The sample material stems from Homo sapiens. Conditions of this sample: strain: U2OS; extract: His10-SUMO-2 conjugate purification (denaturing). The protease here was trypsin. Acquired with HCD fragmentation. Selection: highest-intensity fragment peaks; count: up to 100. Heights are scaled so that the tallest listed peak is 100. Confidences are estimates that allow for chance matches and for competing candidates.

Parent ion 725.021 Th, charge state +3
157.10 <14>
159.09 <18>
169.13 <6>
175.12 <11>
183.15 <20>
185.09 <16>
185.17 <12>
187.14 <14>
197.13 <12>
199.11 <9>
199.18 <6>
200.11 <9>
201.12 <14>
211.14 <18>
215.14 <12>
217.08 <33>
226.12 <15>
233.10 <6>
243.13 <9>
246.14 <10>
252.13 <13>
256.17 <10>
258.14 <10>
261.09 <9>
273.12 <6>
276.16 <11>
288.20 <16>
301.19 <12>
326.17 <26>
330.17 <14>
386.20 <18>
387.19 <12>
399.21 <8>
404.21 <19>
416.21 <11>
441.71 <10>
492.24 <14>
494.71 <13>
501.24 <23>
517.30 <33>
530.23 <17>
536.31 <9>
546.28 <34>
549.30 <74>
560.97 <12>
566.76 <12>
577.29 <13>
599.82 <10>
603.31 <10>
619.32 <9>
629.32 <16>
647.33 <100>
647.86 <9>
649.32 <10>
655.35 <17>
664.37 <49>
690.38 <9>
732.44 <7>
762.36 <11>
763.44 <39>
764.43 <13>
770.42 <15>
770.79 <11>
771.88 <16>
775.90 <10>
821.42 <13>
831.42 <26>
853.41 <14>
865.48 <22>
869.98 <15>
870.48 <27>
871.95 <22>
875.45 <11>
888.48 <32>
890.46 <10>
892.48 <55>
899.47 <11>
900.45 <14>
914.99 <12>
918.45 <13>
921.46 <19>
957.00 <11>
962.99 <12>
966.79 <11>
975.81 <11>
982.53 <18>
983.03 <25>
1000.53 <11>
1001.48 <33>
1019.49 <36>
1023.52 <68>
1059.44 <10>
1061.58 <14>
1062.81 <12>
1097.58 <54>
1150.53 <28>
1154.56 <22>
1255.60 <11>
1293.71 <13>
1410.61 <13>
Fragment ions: 276.16: y(2)+ +EK | 404.21: y(3)+ +Q | 517.30: y(4)+ +L | 664.37: y(5)+ +F | 763.44: y(6)+ +V | 892.48: y(7)+ +E | 1023.52: y(8)+ +M | 1154.56: y(9)+ +M | 1255.60: y(10)+ +T | 200.11: b(1)+ +(carb)-R | 399.21: b(3)+ +QA | 546.28: b(4)+ +F | 647.33: b(5)+ +T | 831.42: b(7)+ +PS | 416.21: b(7)++ | 918.45: b(8)+ +S | 1019.49: b(9)+ +T | 1150.53: b(10)+ +M | 1410.61: b(12)+ +ME | 258.14: y(2)-H2O+ | 386.20: y(3)-H2O+ | 387.19: y(3)-NH3+ | 875.45: y(7)-NH3+ | 629.32: b(5)-H2O+ | 900.45: b(8)-H2O+ | 1001.48: b(9)-H2O+ | 501.24: b(9)-H2O++ | 566.76: b(10)-H2O++ | 157.10: int(PS-CO) | 185.09: int(PS) | 199.11: int(TP) | 233.10: int(TM) | 261.09: int(ME)
Best hit: (carb)-RQAFTPSSTMMEVFLQEK, probability 0.99
Organism: Homo sapiens | Neutral mass: 2172.041 Da